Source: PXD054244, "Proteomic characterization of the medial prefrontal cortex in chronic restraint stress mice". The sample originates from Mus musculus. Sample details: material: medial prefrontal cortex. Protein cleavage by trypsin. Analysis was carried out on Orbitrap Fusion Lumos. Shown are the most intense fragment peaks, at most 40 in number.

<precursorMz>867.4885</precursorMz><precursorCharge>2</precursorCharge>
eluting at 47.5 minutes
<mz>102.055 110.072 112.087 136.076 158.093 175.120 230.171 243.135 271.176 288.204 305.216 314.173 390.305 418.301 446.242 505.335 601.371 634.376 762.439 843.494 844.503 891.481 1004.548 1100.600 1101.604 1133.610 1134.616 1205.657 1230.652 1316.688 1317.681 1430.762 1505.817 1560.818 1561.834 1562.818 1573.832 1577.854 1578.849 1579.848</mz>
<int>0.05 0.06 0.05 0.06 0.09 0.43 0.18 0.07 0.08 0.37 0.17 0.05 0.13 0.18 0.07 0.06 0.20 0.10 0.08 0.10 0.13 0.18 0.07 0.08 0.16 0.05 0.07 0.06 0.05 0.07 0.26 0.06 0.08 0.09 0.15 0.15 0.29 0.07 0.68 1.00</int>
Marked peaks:
175.120 → y(1) +R
288.204 → y(2) +L
601.371 → y(5) +ALE
843.494 → y(7) +LE
1100.600 → y(9) +QE
1316.688 → y(11) +SE
418.301 → b(1) +(+304.21)-L
505.335 → b(2) +S
634.376 → b(3) +E
762.439 → b(4) +Q
891.481 → b(5) +E
1004.548 → b(6) +L
1133.610 → b(7) +E
158.093 → y(1)-NH3
271.176 → y(2)-NH3
390.305 → a(1)
314.173 → internal-LEA
102.055 → immonium E
112.087 → immonium R-NH3
305.216 → intact tag
1134.616 → b(7) isotope
First choice: (+304.21)-LSEQELEALELR
Estimated confidence: confident, 99%
PTMs: a TMTpro tag on the N-terminus; Elemental formula: C69[13C]7H129N17[15N]2O26; Calculated mass: 1732.9532 Da; Precursor error: +5.3 ppm; Cleavages seen: 9 of 11; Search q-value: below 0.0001; Source protein: RNA-binding protein 5 (Rbm5, Q91YE7); Species: Mus musculus; Order not shown by the fragments: A8-E10